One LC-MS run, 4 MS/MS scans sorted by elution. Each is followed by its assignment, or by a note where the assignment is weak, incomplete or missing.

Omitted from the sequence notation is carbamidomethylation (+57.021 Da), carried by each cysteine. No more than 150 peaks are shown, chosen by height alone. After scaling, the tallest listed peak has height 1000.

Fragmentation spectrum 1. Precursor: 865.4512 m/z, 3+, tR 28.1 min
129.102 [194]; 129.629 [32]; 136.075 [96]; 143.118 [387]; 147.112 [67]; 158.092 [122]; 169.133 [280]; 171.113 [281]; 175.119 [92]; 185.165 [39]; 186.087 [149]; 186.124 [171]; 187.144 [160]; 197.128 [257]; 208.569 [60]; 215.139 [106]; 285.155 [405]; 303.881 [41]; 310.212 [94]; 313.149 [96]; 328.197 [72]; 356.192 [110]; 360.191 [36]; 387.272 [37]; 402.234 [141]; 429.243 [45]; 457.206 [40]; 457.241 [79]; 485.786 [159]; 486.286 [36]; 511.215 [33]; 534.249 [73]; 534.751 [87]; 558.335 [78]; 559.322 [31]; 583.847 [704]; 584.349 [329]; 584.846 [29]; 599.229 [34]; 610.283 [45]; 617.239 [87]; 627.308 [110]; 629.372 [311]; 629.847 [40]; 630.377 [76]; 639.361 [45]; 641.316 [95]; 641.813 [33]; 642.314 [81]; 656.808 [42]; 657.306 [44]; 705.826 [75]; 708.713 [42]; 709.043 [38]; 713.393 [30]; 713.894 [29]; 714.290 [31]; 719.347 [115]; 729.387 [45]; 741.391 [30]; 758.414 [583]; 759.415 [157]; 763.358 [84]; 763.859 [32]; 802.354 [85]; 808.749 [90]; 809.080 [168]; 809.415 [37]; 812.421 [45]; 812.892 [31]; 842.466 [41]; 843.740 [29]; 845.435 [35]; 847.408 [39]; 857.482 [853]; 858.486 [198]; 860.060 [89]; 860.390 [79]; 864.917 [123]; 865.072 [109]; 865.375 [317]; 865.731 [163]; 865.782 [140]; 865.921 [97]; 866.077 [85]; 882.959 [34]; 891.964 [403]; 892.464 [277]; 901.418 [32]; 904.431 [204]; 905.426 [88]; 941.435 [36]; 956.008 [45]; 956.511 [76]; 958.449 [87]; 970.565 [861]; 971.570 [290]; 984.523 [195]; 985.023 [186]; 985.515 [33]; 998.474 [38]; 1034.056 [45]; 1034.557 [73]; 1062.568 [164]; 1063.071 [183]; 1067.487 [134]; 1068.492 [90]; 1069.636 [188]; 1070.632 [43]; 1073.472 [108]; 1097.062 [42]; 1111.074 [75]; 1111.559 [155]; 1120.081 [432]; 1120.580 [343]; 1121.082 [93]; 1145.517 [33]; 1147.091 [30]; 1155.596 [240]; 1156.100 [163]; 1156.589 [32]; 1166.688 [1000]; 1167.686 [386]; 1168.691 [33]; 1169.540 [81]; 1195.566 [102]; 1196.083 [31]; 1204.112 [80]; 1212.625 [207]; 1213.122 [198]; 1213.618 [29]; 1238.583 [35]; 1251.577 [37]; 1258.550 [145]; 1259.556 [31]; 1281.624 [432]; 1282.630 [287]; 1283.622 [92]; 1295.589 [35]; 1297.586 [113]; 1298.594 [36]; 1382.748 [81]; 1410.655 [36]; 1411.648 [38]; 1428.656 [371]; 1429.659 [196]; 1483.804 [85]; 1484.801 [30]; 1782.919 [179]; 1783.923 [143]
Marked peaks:
- y1 +K, 147.112
- y4 +PGT, 402.234
- y5 +R, 558.335
- y6 +A, 629.372
- y7 +E, 758.414
- y8 +V, 857.482
- y8++, 429.243
- y9 +L, 970.565
- y9++, 485.786
- y10 +V, 1069.636
- y11 +P, 1166.688
- y11++, 583.847
- y14 +TSE, 1483.804
- y17 +PSD, 1782.919
- y17++, 891.964
- y18++ +K, 956.008
- y19++ +G, 984.523
- y20++ +V, 1034.056
- y21++ +G, 1062.568
- y22++ +N[Deamidated], 1120.081
- y23++ +A, 1155.596
- y24++ +N, 1212.625
- y24+++, 808.749
- b2 +AV, 171.113
- b3 +N, 285.155
- b4 +A, 356.192
- b7 +N[Deamidated]GV, 627.308
- b9 +GK, 812.421
- b15, 1428.656
- b16++ +P, 763.358
- b17++ +V, 812.892
- b22++, 1097.062
- y1-H2O, 129.102
- y7-NH3, 741.391
- y12-H2O++, 639.361
- y17-H2O++, 882.959
- y22-H2O++, 1111.074
- y22-NH3++, 1111.559
- y23-NH3++, 1147.091
- y24-NH3++, 1204.112
- b6-NH3, 511.215
- b7-NH3, 610.283
- b13-NH3, 1195.566
- b15-H2O, 1410.655
- b15-H2O++, 705.826
- a2, 143.118
- a4, 328.197
- internal NA-CO, 158.092
- internal PV-CO, 169.133
- internal NA, 186.087
- internal GK, 186.124
- internal PV, 197.128
- internal PVL, 310.212
- internal PSDTSE, 617.239
- y9++ isotope, 486.286
- y11++ isotope, 584.349
- y11++ 2nd isotope, 584.846
- y6 isotope, 630.377
- y7 isotope, 759.415
- b16++ isotope, 763.859
- y24+++ isotope, 809.080
- y24+++ 2nd isotope, 809.415
- y8 isotope, 858.486
- y17++ isotope, 892.464
- y18++ isotope, 956.511
- y9 isotope, 971.570
- y19++ isotope, 985.023
- y20++ isotope, 1034.557
- y21++ isotope, 1063.071
- y10 isotope, 1070.632
- y22++ isotope, 1120.580
- y22++ 2nd isotope, 1121.082
- y23++ isotope, 1156.100
- y11 isotope, 1167.686
- y11 2nd isotope, 1168.691
- y24++ isotope, 1213.122
- y24++ 2nd isotope, 1213.618
- b15-H2O isotope, 1411.648
- b15 isotope, 1429.659
- y14 isotope, 1484.801
- y17 isotope, 1783.923
Match: AVNAN[Deamidated]GVGKPSDTSEPVLVEARPGTK
Match probability: 0.99
Close rivals: none
Formula: C110H184N32O40; Matched intensity: 73%; Bond coverage: 18 of 25; Observed mass: 2593.332 Da

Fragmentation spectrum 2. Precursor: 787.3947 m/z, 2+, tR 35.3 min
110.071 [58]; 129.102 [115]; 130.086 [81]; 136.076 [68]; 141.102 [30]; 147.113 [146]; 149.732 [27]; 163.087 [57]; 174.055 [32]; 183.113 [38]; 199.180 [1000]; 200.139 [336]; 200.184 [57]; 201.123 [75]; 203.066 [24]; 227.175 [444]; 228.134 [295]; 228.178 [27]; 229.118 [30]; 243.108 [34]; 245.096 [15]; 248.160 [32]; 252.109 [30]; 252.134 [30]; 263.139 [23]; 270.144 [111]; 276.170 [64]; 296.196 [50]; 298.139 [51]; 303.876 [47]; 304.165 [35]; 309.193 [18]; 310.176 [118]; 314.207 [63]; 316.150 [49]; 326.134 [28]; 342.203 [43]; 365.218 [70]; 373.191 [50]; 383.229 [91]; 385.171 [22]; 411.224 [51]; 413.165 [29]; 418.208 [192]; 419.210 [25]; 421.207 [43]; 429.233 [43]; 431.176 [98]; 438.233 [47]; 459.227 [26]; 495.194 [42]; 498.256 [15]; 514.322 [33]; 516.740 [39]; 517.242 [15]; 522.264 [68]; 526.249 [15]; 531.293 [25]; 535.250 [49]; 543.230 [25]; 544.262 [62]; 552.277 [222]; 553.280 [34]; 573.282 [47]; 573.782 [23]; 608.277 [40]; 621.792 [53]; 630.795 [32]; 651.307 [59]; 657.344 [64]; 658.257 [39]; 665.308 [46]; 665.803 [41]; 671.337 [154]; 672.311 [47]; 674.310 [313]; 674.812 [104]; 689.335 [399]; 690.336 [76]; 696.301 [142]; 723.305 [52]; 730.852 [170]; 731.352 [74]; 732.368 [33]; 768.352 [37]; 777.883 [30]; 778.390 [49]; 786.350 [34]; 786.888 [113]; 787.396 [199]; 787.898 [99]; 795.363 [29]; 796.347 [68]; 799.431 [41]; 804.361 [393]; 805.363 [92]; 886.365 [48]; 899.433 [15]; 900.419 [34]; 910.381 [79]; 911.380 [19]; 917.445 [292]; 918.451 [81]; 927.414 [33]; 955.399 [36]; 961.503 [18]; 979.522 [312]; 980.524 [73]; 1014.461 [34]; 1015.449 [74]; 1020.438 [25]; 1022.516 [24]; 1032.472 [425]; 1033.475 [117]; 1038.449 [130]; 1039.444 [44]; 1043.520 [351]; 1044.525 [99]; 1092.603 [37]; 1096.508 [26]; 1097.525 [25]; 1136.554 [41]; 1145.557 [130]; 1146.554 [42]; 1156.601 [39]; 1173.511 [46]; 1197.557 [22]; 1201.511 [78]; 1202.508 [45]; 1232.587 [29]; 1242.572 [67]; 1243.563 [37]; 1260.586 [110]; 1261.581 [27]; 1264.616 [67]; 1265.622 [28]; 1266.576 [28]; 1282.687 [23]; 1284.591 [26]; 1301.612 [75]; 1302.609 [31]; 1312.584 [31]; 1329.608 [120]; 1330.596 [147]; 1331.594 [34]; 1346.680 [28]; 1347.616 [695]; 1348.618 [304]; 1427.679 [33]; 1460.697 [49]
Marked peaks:
- y1 +K, 147.113
- y2 +Y, 310.176
- y3 +Q, 438.233
- y4 +N, 552.277
- y5 +H, 689.335
- y6 +D, 804.361
- y7 +I, 917.445
- y7++, 459.227
- y8 +D, 1032.472
- y8++, 516.740
- y9 +L, 1145.557
- y9++, 573.282
- y10 +S[Formyl], 1260.586
- y10++, 630.795
- y11 +S, 1347.616
- y11++, 674.310
- y12 +L, 1460.697
- y12++, 730.852
- b2 +LL, 227.175
- b3 +S, 314.207
- b4 +S[Formyl], 429.233
- b6 +LD, 657.344
- b9 +IDH, 1022.516
- b10 +N, 1136.554
- b11 +Q, 1264.616
- b12 +Y, 1427.679
- y1-H2O, 129.102
- y1-NH3, 130.086
- y3-NH3, 421.207
- y4-NH3, 535.250
- y5-NH3, 672.311
- y7-H2O, 899.433
- y7-NH3, 900.419
- y8-H2O, 1014.461
- y8-NH3, 1015.449
- y10-H2O, 1242.572
- y10-H2O++, 621.792
- y11-H2O, 1329.608
- y11-NH3, 1330.596
- y11-H2O++, 665.308
- b3-H2O, 296.196
- b4-H2O, 411.224
- a2, 199.180
- precursor-H2O++, 778.390
- precursor++, 787.396
- internal LS-H2O, 183.113
- internal LS, 201.123
- internal SS[Formyl], 203.066
- internal S[Formyl]L, 229.118
- internal NQ, 243.108
- internal HN, 252.109
- internal LSS[Formyl]-H2O, 298.139
- internal LSS[Formyl], 316.150
- internal LDI, 342.203
- internal SS[Formyl]LD, 431.176
- internal DHNQ, 495.194
- internal HNQY, 543.230
- imm. H, 110.071
- imm. Y, 136.076
- a2 isotope, 200.184
- b2 isotope, 228.178
- y8++ isotope, 517.242
- y4 isotope, 553.280
- y9++ isotope, 573.782
- y11-H2O++ isotope, 665.803
- y11++ isotope, 674.812
- y5 isotope, 690.336
- y12++ isotope, 731.352
- precursor++ isotope, 787.898
- y6 isotope, 805.363
- y7 isotope, 918.451
- y8 isotope, 1033.475
- y9 isotope, 1146.554
- y10 isotope, 1261.581
- b11 isotope, 1265.622
- y11-NH3 isotope, 1331.594
- y11 isotope, 1348.618
Match: LLSS[Formyl]LDIDHNQYK
Match probability: 0.90
Close rivals: none
Formula: C69H108N18O24; Matched intensity: 65%; Bond coverage: 12 of 12; Observed mass: 1572.775 Da

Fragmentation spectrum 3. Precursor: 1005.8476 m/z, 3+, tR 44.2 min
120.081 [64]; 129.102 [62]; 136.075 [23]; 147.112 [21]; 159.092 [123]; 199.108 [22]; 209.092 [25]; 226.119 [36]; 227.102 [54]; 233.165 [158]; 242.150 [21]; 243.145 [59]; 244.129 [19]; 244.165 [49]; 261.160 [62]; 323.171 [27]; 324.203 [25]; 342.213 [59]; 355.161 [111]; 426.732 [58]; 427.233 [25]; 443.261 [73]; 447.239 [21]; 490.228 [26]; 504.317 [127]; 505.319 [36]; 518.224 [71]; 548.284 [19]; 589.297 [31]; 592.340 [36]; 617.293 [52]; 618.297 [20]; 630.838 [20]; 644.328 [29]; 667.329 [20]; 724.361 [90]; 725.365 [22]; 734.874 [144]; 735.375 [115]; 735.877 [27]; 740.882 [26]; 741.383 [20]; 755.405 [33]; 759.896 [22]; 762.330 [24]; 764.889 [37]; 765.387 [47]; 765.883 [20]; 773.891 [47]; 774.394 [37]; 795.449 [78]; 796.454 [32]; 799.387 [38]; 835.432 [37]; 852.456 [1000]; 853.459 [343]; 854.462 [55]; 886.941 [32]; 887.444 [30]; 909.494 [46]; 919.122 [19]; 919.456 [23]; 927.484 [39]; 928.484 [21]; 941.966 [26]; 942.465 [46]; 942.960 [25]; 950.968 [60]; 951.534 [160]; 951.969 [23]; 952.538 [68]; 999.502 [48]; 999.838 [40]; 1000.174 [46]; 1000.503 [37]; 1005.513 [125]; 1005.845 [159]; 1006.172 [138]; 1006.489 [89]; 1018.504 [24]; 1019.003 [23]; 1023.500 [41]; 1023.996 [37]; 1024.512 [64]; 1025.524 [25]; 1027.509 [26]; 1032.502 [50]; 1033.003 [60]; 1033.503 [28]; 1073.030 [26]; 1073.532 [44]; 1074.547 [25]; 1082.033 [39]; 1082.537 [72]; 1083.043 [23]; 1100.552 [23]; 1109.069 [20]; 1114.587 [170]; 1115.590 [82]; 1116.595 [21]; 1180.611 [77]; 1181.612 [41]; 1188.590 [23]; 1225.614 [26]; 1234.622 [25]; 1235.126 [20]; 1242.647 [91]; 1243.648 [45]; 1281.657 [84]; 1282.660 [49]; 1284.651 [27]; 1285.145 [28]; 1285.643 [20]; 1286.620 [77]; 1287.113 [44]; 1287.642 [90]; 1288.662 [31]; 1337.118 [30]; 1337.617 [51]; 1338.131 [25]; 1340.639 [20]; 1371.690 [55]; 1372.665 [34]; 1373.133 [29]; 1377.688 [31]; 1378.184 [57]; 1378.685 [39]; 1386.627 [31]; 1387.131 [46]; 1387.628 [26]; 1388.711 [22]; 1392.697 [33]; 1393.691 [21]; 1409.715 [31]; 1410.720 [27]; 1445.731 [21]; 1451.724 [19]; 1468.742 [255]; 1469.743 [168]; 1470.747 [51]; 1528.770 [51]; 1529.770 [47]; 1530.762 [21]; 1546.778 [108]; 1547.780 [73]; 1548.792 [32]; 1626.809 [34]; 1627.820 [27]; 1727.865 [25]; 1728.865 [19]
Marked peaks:
- y1 +K, 147.112
- y5, 592.340
- y6 +Y, 755.405
- y7 +P, 852.456
- y7++, 426.732
- y9 +YV, 1114.587
- y10 +Q, 1242.647
- y11 +E, 1371.690
- y12 +P, 1468.742
- y12++, 734.874
- y14 +GT, 1626.809
- y15 +T, 1727.865
- y22++, 1284.651
- y23++ +W, 1377.688
- b2 +FI, 261.160
- b3 +W, 447.239
- b4 +T, 548.284
- b6 +NH, 799.387
- b7 +K, 927.484
- b9 +FN, 1188.590
- b10++ +V, 644.328
- b11 +T, 1388.711
- b12 +G, 1445.731
- b13 +T, 1546.778
- b13++, 773.891
- b15++ +PE, 886.941
- b16++ +Q, 950.968
- b17++ +Y, 1032.502
- b18++ +V, 1082.033
- y1-H2O, 129.102
- y7-NH3, 835.432
- y10-NH3, 1225.614
- y12-NH3, 1451.724
- b13-H2O, 1528.770
- b13-H2O++, 764.889
- b16-H2O++, 941.966
- b17-H2O++, 1023.500
- b18-H2O++, 1073.030
- a2, 233.165
- precursor-H2O+++, 999.502
- precursor+++, 1005.513
- internal TP, 199.108
- internal PE-H2O, 209.092
- internal PE, 227.102
- internal PEQ, 355.161
- internal PEQY, 518.224
- internal PEQYV, 617.293
- imm. F, 120.081
- imm. Y, 136.075
- imm. W, 159.092
- y7++ isotope, 427.233
- internal PEQYV isotope, 618.297
- y12++ isotope, 735.375
- y12++ 2nd isotope, 735.877
- b13-H2O++ isotope, 765.387
- b13-H2O++ 2nd isotope, 765.883
- b13++ isotope, 774.394
- y7 isotope, 853.459
- y7 2nd isotope, 854.462
- b15++ isotope, 887.444
- b7 isotope, 928.484
- b16-H2O++ isotope, 942.465
- b16-H2O++ 2nd isotope, 942.960
- precursor-H2O+++ isotope, 999.838
- precursor-H2O+++ 2nd isotope, 1000.174
- precursor-H2O+++ 3rd isotope, 1000.503
- precursor+++ isotope, 1005.845
- precursor+++ 2nd isotope, 1006.172
- b17-H2O++ isotope, 1023.996
- b17++ isotope, 1033.003
- b17++ 2nd isotope, 1033.503
- b18-H2O++ isotope, 1073.532
- b18++ isotope, 1082.537
- b18++ 2nd isotope, 1083.043
- y9 isotope, 1115.590
- y9 2nd isotope, 1116.595
- y10 isotope, 1243.648
- y22++ isotope, 1285.145
- y22++ 2nd isotope, 1285.643
- y23++ isotope, 1378.184
- y23++ 2nd isotope, 1378.685
- y12 isotope, 1469.743
- y12 2nd isotope, 1470.747
- b13-H2O isotope, 1529.770
- b13-H2O 2nd isotope, 1530.762
- b13 isotope, 1547.780
- b13 2nd isotope, 1548.792
- y14 isotope, 1627.820
- y15 isotope, 1728.865
Match: FIWTNHKFNVTGTPEQYVPYSTTRK with an M+1 precursor
Match probability: 0.99
Close rivals: none
Formula: C140H204N36O39; Matched intensity: 70%; Bond coverage: 18 of 24; Observed mass: 3014.521 Da (M+1 peak)

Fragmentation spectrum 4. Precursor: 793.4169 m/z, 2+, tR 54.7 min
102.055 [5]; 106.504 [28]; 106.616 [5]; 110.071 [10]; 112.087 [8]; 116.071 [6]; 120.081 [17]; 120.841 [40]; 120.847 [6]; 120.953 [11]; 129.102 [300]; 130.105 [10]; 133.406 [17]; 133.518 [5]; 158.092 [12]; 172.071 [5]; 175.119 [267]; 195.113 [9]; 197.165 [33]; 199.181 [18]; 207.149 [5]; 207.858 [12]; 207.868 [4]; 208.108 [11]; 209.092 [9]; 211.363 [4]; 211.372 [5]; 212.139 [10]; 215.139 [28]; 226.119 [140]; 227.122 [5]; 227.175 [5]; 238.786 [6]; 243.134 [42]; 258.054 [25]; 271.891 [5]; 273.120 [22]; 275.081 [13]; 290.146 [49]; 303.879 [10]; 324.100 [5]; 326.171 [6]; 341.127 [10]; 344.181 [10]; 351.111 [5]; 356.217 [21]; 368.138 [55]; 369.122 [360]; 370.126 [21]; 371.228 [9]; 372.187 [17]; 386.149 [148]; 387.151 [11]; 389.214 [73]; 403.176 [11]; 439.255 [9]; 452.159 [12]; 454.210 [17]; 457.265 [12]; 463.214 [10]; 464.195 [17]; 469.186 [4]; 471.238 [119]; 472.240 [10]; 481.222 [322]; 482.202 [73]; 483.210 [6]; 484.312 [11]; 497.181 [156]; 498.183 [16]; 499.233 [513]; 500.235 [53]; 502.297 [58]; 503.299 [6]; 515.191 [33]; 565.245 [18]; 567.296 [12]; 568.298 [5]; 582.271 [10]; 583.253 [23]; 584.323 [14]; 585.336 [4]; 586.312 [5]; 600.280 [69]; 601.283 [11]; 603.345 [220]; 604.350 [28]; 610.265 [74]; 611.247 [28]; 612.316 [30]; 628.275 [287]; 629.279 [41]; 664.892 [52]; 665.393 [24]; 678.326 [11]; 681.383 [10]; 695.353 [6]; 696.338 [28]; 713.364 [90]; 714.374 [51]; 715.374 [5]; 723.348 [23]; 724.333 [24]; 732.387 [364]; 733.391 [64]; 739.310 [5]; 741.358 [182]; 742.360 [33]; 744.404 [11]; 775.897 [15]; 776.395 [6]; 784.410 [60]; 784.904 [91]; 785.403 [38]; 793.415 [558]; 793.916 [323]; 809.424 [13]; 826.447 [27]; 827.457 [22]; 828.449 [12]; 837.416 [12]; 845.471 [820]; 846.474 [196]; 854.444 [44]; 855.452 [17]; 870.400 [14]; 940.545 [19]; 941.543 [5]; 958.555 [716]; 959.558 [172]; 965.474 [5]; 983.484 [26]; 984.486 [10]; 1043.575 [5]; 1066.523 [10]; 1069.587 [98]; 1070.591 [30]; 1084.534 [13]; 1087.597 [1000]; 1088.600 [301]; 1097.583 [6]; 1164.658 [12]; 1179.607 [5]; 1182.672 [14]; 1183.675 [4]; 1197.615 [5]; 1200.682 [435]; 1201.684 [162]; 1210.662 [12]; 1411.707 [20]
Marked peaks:
- y1 +R, 175.119
- y2 +D, 290.146
- y3 +V, 389.214
- y4 +I, 502.297
- y5 +T, 603.345
- y6 +E, 732.387
- y7 +L, 845.471
- y8 +I, 958.555
- y9 +E, 1087.597
- y10 +L, 1200.682
- y11++ +K, 664.892
- b2 +CN[Ammonia-loss], 258.054
- b3 +K, 386.149
- b4 +L, 499.233
- b5 +E, 628.275
- b6 +I, 741.358
- b7 +L, 854.444
- b8 +E, 983.484
- b9 +T, 1084.534
- b10 +I, 1197.615
- b12 +VD, 1411.707
- y1-NH3, 158.092
- y2-NH3, 273.120
- y3-NH3, 372.187
- y5-H2O, 585.336
- y7-NH3, 828.449
- y8-H2O, 940.545
- y9-H2O, 1069.587
- y10-H2O, 1182.672
- b3-H2O, 368.138
- b3-NH3, 369.122
- b4-H2O, 481.222
- b4-NH3, 482.202
- b5-H2O, 610.265
- b5-NH3, 611.247
- b6-H2O, 723.348
- b6-NH3, 724.333
- b7-NH3, 837.416
- b8-H2O, 965.474
- b9-H2O, 1066.523
- b10-H2O, 1179.607
- a4, 471.238
- a5, 600.280
- a6, 713.364
- a7, 826.447
- precursor-H2O++, 784.410
- precursor-NH3++, 784.904
- precursor++, 793.415
- internal IL-CO, 199.181
- internal TI, 215.139
- internal N[Ammonia-loss]K, 226.119
- internal IL, 227.175
- internal LE, 243.134
- internal LET-H2O, 326.171
- internal LET, 344.181
- internal LEI, 356.217
- internal KLE, 371.228
- internal ILET, 457.265
- internal KLEI, 484.312
- imm. E, 102.055
- imm. R-NH3, 112.087
- internal N[Ammonia-loss]K isotope, 227.122
- b3-NH3 isotope, 370.126
- b3 isotope, 387.151
- a4 isotope, 472.240
- b4-NH3 isotope, 483.210
- b4 isotope, 500.235
- y4 isotope, 503.299
- a5 isotope, 601.283
- y5 isotope, 604.350
- b5 isotope, 629.279
- y11++ isotope, 665.393
- a6 isotope, 714.374
- a6 2nd isotope, 715.374
- y6 isotope, 733.391
- b6 isotope, 742.360
- precursor-NH3++ isotope, 785.403
- precursor++ isotope, 793.916
- a7 isotope, 827.457
- y7 isotope, 846.474
- b7 isotope, 855.452
- y8-H2O isotope, 941.543
- y8 isotope, 959.558
- b8 isotope, 984.486
- y9-H2O isotope, 1070.591
- y9 isotope, 1088.600
- y10-H2O isotope, 1183.675
- y10 isotope, 1201.684
Match: CN[Ammonia-loss]KLEILETIVDR
Match probability: 0.75
Close rivals: none
Observed mass: 1584.819 Da

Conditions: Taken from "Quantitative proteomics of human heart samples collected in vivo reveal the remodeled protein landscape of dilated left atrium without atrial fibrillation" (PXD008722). Sample organism: Homo sapiens. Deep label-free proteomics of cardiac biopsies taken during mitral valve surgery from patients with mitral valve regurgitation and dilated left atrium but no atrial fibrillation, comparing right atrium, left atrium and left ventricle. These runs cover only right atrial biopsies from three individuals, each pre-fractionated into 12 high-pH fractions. Proteins were proteolysed with trypsin. Fragment spectra were generated by HCD and measured on Q Exactive.